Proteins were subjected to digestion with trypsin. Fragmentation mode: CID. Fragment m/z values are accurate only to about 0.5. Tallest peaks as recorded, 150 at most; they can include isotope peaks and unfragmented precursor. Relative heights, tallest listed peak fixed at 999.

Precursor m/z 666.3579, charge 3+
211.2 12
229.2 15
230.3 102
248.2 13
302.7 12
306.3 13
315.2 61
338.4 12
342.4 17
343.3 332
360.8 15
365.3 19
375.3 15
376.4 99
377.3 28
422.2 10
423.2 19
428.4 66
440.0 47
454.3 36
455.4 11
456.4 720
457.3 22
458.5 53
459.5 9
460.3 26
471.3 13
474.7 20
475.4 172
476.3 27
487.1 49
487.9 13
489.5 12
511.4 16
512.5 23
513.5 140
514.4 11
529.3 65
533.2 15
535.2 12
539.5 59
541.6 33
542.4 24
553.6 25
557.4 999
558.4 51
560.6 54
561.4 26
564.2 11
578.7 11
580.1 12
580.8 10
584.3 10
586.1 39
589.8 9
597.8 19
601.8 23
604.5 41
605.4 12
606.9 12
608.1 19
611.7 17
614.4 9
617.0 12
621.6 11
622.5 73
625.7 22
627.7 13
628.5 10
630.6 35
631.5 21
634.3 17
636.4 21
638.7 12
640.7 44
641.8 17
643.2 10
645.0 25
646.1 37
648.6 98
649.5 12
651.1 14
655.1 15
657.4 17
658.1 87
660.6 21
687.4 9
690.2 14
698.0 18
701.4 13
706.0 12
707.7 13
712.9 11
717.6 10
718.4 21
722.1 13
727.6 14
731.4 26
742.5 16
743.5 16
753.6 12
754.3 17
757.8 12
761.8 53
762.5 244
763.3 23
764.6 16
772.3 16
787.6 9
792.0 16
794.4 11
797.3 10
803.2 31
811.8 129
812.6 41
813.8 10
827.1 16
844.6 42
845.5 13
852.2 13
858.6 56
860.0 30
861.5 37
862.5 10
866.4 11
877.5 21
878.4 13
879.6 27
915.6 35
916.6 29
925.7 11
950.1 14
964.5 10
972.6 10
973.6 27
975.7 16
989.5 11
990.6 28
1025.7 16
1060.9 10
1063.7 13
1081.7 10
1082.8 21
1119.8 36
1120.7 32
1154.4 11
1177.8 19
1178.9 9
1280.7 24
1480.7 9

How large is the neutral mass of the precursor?
The calculation (m/z − 1.00728) × 3 returns 1996.052 Da.

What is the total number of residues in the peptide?
A total of 13 residues.

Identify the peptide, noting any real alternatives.
[TMT6plex]-EIC[Carbamidomethyl]VLAGFC[Carbamidomethyl]NEVK[TMT6plex]
Confidence in the match: 99%
Other contenders: none found

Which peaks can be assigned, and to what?
y_1+ 376.4
y_1+ iso1 377.3
y_5++ 440.0
b_2-H2O+ 454.3
b_2-H2O+ iso1 455.4
y_2+ 475.4
y_2+ iso1 476.3
b_7++ 487.1
y_6++ 513.5
b_8++ 560.6
y_4+ 718.4
b_4+ 731.4
b_12++ 811.8
b_5+ 844.6
b_5+ iso1 845.5
y_5-NH3+ 861.5
y_5-NH3+ iso1 862.5
b_6+ 915.6
y_7+ 1082.8
b_8+ 1119.8
b_8+ iso1 1120.7

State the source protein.
Prosaposin (Psap, Q61207), residues 265 to 277.

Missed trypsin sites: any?
The peptide contains none.

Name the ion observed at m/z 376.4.
m/z 376.4 is due to y_1+, that is, the last residue (K), charge 1+.